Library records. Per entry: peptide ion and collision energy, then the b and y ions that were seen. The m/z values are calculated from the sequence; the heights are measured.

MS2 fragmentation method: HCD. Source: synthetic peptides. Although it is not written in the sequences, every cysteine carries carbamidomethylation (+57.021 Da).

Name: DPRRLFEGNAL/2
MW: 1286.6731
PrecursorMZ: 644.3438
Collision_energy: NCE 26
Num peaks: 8
132.102 1 y1+
203.139 1 y2+
457.746 3 b7++
486.257 1 b8++
525.289 1 b4+
538.304 1 y9++
586.830 999 y10++
919.500 1 y8+

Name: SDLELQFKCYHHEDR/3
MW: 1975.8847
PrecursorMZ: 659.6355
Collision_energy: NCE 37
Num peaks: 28
175.119 783 y1+
203.066 461 b2+
278.627 172 y4++
290.146 364 y2+
316.150 383 b3+
347.157 111 y5++
419.188 314 y3+
428.688 44 y6++
445.193 230 b4+
508.704 225 y7++
556.247 999 y4+
558.277 56 b5+
561.268 160 b9++
572.751 313 y8++
646.285 520 y9++
693.306 604 y5+
710.315 141 y10++
711.330 60 b11++
766.857 200 y11++
831.378 117 y12++
856.370 434 y6+
887.920 45 y13++
961.499 62 b8+
1016.400 840 y7+
1121.530 319 b9+
1144.495 380 y8+
1291.564 256 y9+
1419.622 42 y10+

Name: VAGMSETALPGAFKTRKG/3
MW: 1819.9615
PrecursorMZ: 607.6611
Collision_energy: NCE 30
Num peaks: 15
171.113 516 b2+
228.134 463 b3+
359.175 43 b4+
432.756 39 y8++
481.283 471 y9++
537.825 150 y10++
573.343 141 y11++
623.867 341 y12++
688.388 282 y13++
731.904 862 y14++
797.424 170 y15++
825.935 999 y16++
861.454 491 y17++
961.558 886 y9+
1074.642 59 y10+

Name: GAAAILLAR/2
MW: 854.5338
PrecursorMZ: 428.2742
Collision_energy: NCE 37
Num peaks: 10
129.066 422 b2+
175.119 524 y1+
200.103 701 b3+
246.156 169 y2+
271.140 184 b4+
359.240 373 y3+
472.324 999 y4+
585.408 630 y5+
656.445 485 y6+
727.482 256 y7+

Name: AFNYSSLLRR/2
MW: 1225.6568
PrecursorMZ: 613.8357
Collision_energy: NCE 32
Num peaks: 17
175.119 999 y1+
219.113 607 b2+
322.714 39 y5++
331.220 71 y2+
333.156 699 b3+
366.230 92 y6++
444.304 57 y3+
447.761 263 y7++
504.783 649 y8++
578.317 380 y9++
583.251 31 b5+
644.420 153 y5+
731.452 321 y6+
894.516 165 y7+
1008.559 201 y8+
1052.552 473 b9+
1155.627 27 y9+

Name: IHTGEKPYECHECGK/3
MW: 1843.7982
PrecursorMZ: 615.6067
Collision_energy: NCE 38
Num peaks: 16
147.113 109 y1+
204.134 180 y2+
251.150 999 b2+
352.198 73 b3+
364.165 397 y3+
395.652 58 y6++
493.208 189 y4+
590.232 190 y9++
630.266 215 y5+
654.279 140 y10++
747.311 61 y12++
790.297 240 y6+
797.835 144 y13++
919.340 200 y7+
1082.403 160 y8+
1179.456 753 y9+

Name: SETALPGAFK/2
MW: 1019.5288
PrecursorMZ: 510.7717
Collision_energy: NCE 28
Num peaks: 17
147.113 37 y1+
217.082 524 b2+
260.150 17 y5++
294.181 59 y2+
316.692 23 y6++
318.130 112 b3+
352.211 4 y7++
365.218 20 y3+
389.167 75 b4+
402.734 37 y8++
422.240 41 y4+
519.293 999 y5+
632.377 307 y6+
703.414 281 y7+
727.362 2 b8+
804.461 670 y8+
933.504 5 y9+

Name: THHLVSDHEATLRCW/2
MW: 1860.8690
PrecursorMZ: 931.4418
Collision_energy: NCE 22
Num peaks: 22
239.114 133 b2+
376.173 166 b3+
489.257 131 b4+
521.229 75 y3+
588.325 204 b5+
634.313 37 y4+
749.381 116 b13++
790.384 160 b7+
806.398 59 y6+
812.388 999 y13++
829.397 90 b14++
880.918 45 y14++
927.443 40 b8+
935.440 32 y7+
1056.486 72 b9+
1072.499 249 y8+
1127.523 44 b10+
1187.526 42 y9+
1274.558 208 y10+
1373.627 151 y11+
1486.711 81 y12+
1623.770 54 y13+

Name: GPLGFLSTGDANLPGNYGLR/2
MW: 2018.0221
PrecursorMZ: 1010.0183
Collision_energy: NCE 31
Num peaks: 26
155.081 133 b2+
175.119 78 y1+
268.166 106 b3+
288.203 22 y2+
325.187 100 b4+
345.224 78 y3+
472.255 168 b5+
508.288 46 y4+
585.340 200 b6+
672.372 57 b7+
679.352 54 y6+
776.405 999 y7+
889.489 148 y8+
945.468 52 b10+
981.508 39 y19++
1003.532 165 y9+
1074.569 274 y10+
1130.548 44 b12+
1189.596 118 y11+
1243.632 61 b13+
1246.617 393 y12+
1347.665 347 y13+
1434.697 772 y14+
1547.781 310 y15+
1694.850 60 y16+
1751.871 57 y17+

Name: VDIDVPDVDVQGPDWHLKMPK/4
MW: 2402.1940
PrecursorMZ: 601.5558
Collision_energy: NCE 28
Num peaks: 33
147.113 62 y1+
188.107 10 y3++
215.103 276 b2+
244.166 284 y2+
328.187 88 b3+
375.206 106 y3+
377.226 9 y6++
384.539 12 y9+++
443.214 418 b4+
470.265 126 y7++
479.255 38 y12+++
503.301 47 y4+
527.779 11 y8++
542.282 562 b5+
576.305 194 y9++
604.816 999 y10++
616.385 37 y5+
621.314 335 y16+++
639.335 39 b6+
668.845 405 y11++
718.379 240 y12++
753.444 57 y6+
754.362 129 b7+
775.893 503 y13++
825.427 88 y14++
853.430 49 b8+
882.941 74 y15++
931.467 231 y16++
939.523 60 y7+
968.457 199 b9+
1038.515 35 y18++
1067.526 14 b10+
1208.625 36 y10+

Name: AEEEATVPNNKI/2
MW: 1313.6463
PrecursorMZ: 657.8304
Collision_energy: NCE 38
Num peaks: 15
132.102 7 y1+
201.087 657 b2+
260.197 88 y2+
330.130 256 b3+
374.240 159 y3+
459.172 74 b4+
488.283 90 y4+
530.209 10 b5+
585.336 999 y5+
631.257 13 b6+
684.404 93 y6+
785.452 42 y7+
856.489 63 y8+
985.531 22 y9+
1114.574 10 y10+

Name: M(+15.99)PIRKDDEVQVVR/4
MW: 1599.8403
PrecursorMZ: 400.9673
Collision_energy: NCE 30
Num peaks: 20
175.119 629 y1+
187.132 16 y3++
245.095 24 b2+
251.161 15 y4++
274.187 586 y2+
300.695 13 y5++
334.496 8 b8+++
358.180 183 b3+
363.196 39 y9+++
373.256 999 y3+
379.205 28 b6++
410.205 10 b10+++
436.718 133 b7++
501.240 280 b8++
501.314 442 y4+
550.774 180 b9++
614.803 22 b10++
757.403 39 b6+
872.429 19 b7+
1001.472 17 b8+